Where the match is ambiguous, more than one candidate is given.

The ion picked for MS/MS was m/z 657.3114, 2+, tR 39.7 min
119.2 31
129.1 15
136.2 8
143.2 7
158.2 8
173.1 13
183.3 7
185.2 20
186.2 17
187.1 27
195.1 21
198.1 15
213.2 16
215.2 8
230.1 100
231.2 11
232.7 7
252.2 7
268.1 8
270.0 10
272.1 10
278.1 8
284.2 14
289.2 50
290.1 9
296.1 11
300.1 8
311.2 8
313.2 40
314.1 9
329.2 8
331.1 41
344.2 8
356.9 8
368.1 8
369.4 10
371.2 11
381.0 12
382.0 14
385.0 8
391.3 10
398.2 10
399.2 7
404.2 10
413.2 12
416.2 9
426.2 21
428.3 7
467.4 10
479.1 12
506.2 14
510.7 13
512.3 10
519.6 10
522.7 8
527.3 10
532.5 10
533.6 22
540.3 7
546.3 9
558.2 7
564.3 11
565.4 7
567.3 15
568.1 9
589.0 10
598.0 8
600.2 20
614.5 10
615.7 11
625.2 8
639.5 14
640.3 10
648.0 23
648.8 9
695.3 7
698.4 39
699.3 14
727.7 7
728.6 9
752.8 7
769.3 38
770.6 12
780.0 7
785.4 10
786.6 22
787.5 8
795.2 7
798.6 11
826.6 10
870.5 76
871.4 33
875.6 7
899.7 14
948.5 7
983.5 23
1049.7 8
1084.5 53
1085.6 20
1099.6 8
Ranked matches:
* TQTLTAMYDNR (99%)
Modified residues: none
Error: +0.1 ppm
Stretches of unproven order: T1-Q2, N10-R11
Assigned peaks: 136.2 -> Imm-Y | 158.2 -> y1-NH3 | 213.2 -> b2-NH3 | 230.1 -> b2 | 272.1 -> y2-NH3 | 289.2 -> y2 | 313.2 -> b3-H2O | 331.1 -> b3 | 404.2 -> y3 | 426.2 -> b4-H2O | 527.3 -> b5-H2O | 567.3 -> y4 | 698.4 -> y5 | 699.3 -> y5 13C | 769.3 -> y6 | 870.5 -> y7 | 871.4 -> y7 13C | 983.5 -> y8 | 1084.5 -> y9 | 1085.6 -> y9 13C

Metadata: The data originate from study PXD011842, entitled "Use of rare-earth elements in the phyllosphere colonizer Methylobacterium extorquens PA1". In terms of species, the sample is from Methylorubrum extorquens PA1. Recorded for this sample: strain: PA1; material: bacterial cells; setting: in planta (Arabidopsis thaliana phyllosphere). Digest: trypsin. Fragmentation was carried out by HCD, with Orbitrap Fusion as the instrument. The fragment scans are low resolution (about ±0.5 m/z).